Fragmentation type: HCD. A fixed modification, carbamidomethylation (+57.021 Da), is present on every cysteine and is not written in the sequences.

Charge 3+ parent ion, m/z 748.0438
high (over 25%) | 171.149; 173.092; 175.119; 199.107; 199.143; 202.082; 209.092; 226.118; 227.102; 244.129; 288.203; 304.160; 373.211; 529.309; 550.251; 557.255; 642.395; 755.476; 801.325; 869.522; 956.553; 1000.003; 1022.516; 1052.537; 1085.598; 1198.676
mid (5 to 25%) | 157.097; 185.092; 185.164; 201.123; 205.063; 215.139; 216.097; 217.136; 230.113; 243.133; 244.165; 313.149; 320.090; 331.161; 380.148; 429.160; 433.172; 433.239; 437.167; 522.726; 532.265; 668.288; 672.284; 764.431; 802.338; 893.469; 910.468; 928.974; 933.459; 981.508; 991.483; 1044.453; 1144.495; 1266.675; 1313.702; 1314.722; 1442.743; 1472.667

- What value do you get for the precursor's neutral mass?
  2241.110 Da [(m/z − 1.00728) × 3].

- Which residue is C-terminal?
  Valine [V].

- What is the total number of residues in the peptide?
  20 residues.

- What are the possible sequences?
    KDPSEDKEDIESNLLRPTGV: 0.99

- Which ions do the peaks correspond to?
  y4 = 373.211 | y5 = 529.309 | y6 = 642.395 | y7 = 755.476 | y8 = 869.522 | y9 = 956.553 | y10 = 1085.598 | y11 = 1198.676 | y12 = 1313.702 | y13 = 1442.743 | y18++ = 1000.003 | b2 = 244.129 | b5 = 557.255 | b6 = 672.284 | b9 = 1044.453 | b9++ = 522.726 | y2-H2O = 157.097 | y18-NH3++ = 991.483 | b2-H2O = 226.118 | b2-NH3 = 227.102 | int PS = 185.092 | int PT = 199.107 | int SN = 202.082 | int IE-CO = 215.139 | int IE = 243.133 | int DPSE = 429.160

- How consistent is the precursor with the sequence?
  A theoretical m/z of 748.0448 puts the error at -1.3 ppm.